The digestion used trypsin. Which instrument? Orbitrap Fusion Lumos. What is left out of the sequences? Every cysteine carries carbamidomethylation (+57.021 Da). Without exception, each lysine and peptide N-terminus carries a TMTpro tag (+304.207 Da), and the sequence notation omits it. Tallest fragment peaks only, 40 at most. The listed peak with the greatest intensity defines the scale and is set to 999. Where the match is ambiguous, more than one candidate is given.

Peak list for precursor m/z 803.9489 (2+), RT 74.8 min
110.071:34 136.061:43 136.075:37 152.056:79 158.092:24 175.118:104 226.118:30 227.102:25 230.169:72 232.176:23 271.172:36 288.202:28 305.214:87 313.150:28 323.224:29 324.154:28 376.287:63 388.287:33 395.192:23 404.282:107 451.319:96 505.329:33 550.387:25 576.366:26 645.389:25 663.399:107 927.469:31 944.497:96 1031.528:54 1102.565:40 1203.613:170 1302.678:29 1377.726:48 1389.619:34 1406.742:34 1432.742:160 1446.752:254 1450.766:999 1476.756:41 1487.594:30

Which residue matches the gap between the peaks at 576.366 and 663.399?
Gap 87.033: serine (S), residue mass 87.032.

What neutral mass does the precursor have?
M = (m/z − 1.00728) × 2 = 1605.883 Da.

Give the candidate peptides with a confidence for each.
VTASPQSLCALR
Match confidence: high

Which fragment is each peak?
mz,ion
158.09,y1-17
175.12,y1
288.20,y2
305.21,intact tag
313.15,int SPQ
376.29,a1
404.28,b1
505.33,b2
576.37,b3
645.39,b4-18
663.40,b4
927.47,y8-17
944.50,y8
1031.53,y9
1102.57,y10
1203.61,y11